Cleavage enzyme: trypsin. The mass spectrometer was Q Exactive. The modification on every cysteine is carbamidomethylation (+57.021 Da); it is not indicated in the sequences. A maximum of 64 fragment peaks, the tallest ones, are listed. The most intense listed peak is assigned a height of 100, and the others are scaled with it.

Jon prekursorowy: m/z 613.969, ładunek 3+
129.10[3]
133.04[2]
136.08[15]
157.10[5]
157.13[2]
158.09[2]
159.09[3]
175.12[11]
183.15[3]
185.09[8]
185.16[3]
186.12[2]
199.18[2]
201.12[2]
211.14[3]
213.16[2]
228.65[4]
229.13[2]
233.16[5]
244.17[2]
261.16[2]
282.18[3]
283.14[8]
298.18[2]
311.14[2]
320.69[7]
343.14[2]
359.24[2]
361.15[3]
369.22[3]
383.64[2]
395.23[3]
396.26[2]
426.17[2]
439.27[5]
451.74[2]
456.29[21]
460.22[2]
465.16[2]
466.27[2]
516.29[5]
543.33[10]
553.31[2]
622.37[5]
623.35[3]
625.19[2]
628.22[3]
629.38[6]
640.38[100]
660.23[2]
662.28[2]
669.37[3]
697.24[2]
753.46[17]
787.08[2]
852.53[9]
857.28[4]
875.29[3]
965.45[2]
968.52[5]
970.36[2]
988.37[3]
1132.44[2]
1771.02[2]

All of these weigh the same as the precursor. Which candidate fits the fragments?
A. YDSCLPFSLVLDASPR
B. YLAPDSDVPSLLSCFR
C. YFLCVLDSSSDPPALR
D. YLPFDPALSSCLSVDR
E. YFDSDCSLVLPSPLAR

The peptide is YFDSDCSLVLPSPLAR (E). Per candidate, the matched b and y ions number 1 for A, 1 for B, 5 for C, 1 for D and 14 for E.

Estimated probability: 0.99
Annotation: y1 175.12; y3 359.24; y4 456.29; y4²⁺ 228.65; y5 543.33; y6 640.38; y6²⁺ 320.69; y7 753.46; y8 852.53; b2 311.14; b3 426.17; b5 628.22; b7 875.29; b8 988.37; y1-NH3 158.09; y2-NH3 229.13; y4-NH3 439.27; y6-H2O 622.37; y6-NH3 623.35; b7-H2O 857.28; b8-H2O 970.36; a2 283.14; int PS-CO 157.10; int LP-CO 183.15; int PS 185.09; int LV-CO 185.16; int SL 201.12; int LP 211.14; int LV 213.16; int PLA 282.18; int LPS 298.18; int CSL-H2O 343.14; int CSL 361.15; int LPSP 395.23; int CSLV 460.22; int FDSD 465.16; int PSPLA 466.27; imm(C(cam)) 133.04; imm(Y) 136.08